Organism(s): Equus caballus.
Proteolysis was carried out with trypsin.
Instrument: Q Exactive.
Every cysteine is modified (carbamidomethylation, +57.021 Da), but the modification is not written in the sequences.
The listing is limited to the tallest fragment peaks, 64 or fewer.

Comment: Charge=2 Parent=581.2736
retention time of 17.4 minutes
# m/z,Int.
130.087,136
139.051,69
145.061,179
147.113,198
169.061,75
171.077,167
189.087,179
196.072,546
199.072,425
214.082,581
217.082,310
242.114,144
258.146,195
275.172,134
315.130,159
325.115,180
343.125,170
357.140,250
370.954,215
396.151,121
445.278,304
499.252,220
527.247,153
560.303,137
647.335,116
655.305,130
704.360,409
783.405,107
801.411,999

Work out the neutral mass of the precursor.
1160.533 Da, i.e. (m/z − 1.00728) × 2.

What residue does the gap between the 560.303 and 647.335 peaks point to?
The peaks are 87.032 apart, matching serine (S) with residue mass 87.032.

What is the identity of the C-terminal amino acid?
K, lysine.

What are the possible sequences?
GSSEPGSDGLQK, probability 99%

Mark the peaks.
- 130.087: y1-NH3
- 145.061: b2
- 147.113: y1
- 189.087: internal-SE-CO
- 199.072: internal-SE-H2O
- 214.082: b3-H2O
- 217.082: internal-SE
- 242.114: internal-PGS
- 258.146: y2-NH3
- 275.172: y2
- 343.125: b4-H2O
- 357.140: internal-PGSD
- 445.278: y4
- 527.247: internal-PGSDGL
- 560.303: y5
- 647.335: y6
- 704.360: y7
- 783.405: y8-H2O
- 801.411: y8